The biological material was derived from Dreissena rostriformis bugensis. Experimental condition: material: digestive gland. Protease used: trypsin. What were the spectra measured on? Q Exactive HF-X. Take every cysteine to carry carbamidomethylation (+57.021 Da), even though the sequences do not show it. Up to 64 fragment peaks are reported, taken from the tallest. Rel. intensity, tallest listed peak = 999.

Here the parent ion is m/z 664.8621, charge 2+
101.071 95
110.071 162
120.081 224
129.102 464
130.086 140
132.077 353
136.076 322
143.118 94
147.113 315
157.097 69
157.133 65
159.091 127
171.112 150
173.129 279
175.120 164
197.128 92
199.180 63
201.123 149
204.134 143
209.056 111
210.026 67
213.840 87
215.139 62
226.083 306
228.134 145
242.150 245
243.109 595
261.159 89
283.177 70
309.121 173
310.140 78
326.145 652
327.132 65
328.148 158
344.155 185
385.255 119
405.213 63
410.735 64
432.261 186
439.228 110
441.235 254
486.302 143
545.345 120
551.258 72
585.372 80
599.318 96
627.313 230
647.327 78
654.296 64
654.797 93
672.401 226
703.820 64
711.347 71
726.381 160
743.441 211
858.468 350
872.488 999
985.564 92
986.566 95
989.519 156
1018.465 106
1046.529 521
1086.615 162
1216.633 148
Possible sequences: {"NQTIPTELWVK": "99%"}
Precursor mass error: -3.0 ppm
Source protein: Adenylate kinase (DPMN_010541, A0A9D4S119)
Measured neutral mass: 1327.710 Da
Residues the ladder does not order: N1-Q2, P5-E7, W9-V10
Peaks accounted for: 872.488 [y7] | 326.145 [b3-H2O] | 243.109 [b2] | 129.102 [y1-H2O] | 147.113 [y1] | 226.083 [b2-NH3] | 441.235 [int IPTE] | 627.313 [int PTELW] | 432.261 [y3] | 344.155 [b3] | 1086.615 [y9] | 726.381 [int PTELWV] | 328.148 [int PTE] | 130.086 [y1-NH3] | 159.091 [immonium W] | 545.345 [y4] | 439.228 [b4-H2O] | 986.566 [y8 isotope] | 101.071 [immonium Q] | 985.564 [y8] | 310.140 [int PTE-H2O] | 327.132 [b3-NH3]